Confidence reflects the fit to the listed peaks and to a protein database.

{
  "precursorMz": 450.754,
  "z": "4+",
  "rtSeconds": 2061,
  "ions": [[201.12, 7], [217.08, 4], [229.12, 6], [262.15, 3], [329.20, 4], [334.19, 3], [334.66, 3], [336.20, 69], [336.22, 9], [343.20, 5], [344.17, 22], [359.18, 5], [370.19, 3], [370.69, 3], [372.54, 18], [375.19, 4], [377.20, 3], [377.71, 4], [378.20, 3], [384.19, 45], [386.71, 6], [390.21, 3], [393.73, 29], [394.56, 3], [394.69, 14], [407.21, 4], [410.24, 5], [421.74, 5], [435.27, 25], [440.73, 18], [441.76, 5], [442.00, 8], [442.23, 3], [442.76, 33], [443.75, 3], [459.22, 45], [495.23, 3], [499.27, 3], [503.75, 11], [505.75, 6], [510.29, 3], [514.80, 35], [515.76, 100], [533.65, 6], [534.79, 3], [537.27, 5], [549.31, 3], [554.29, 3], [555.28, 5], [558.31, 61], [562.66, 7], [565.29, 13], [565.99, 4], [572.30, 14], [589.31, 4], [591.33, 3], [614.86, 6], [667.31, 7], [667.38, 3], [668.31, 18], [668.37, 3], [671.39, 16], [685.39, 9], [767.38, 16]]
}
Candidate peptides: {"NSKIEISELN[+0.9840]RVIQR": 0.85, "NSKIEISELNRVIQ[+0.9840]R": 0.10}
The doubt is over which residue is modified.
PTMs: deamidation on N10
Calculated monoisotopic mass: 1798.9901 Da
Matched intensity: 32%
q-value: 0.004
Protein match: Keratin, type II cytoskeletal 1 (KRT1, P04264)
Species: Homo sapiens
Precursor neutral mass: 1798.987 Da
Order taken from the database: K3-E5, E8-L9, R11-R15
Assignments (first sequence): 334.19 b6-H2O 2+; 336.22 y5 2+; 343.20 b6 2+; 372.54 y9 3+; 377.71 b7-H2O 2+; 378.20 b7-NH3 2+; 386.71 b7 2+; 393.73 y6 2+; 410.24 y10 3+; 441.76 y7-NH3 2+; 442.23 b8-H2O 2+; 514.80 y8 2+; 533.65 y13 3+; 549.31 y9-H2O 2+; 554.29 b5-H2O; 555.28 b5-NH3; 558.31 y9 2+; 562.66 y14 3+; 565.29 b10 2+; 572.30 b5; 614.86 y10 2+; 667.38 b6-H2O; 668.37 b6-NH3; 685.39 b6

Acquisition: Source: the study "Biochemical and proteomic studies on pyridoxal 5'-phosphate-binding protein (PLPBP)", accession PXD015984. Sample origin: Homo sapiens. Sample details: treatment: DSSO cross-linking. Peptides were produced with trypsin as the protease. Which instrument and fragmentation? Orbitrap Fusion ETD and CID.